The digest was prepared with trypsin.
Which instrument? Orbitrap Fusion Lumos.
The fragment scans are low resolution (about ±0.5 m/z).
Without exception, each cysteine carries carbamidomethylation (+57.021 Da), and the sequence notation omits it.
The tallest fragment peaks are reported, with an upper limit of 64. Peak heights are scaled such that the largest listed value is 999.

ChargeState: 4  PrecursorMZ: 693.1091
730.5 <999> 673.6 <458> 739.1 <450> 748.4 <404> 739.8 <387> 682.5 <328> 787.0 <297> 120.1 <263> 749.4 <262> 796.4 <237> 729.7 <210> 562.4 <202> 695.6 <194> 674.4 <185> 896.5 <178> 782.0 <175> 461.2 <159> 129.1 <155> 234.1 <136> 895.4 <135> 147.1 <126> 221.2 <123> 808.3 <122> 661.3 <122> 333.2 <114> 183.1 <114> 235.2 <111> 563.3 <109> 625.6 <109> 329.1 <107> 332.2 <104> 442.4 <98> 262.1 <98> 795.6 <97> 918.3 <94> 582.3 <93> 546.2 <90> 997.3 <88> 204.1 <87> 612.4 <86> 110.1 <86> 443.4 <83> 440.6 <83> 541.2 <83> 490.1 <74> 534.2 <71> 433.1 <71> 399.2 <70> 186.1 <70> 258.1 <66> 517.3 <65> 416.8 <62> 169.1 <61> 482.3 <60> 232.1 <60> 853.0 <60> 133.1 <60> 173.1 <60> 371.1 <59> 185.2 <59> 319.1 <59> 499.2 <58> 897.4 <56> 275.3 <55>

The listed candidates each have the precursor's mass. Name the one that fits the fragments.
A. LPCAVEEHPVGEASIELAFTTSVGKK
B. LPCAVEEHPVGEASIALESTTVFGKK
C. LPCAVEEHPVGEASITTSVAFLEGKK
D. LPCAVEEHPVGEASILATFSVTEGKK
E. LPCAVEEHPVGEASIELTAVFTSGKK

LPCAVEEHPVGEASILATFSVTEGKK, option D.

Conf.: confident, 99%
Peak identities: 739.1 [b14++] | 748.4 [y7+] | 120.1 [imm(F)] | 562.4 [y5+] | 695.6 [b13++] | 782.0 [y15-H2O++] | 461.2 [y4+] | 129.1 [y1-H2O+] | 895.4 [y8+] | 147.1 [y1+] | 661.3 [y6+] | 183.1 [a2+] | 332.2 [y3+] | 795.6 [b15++] | 918.3 [b8-H2O+] | 110.1 [imm(H)] | 541.2 [b5+] | 534.2 [y10++] | 258.1 [y2-NH3+] | 517.3 [b9++] | 371.1 [b3+]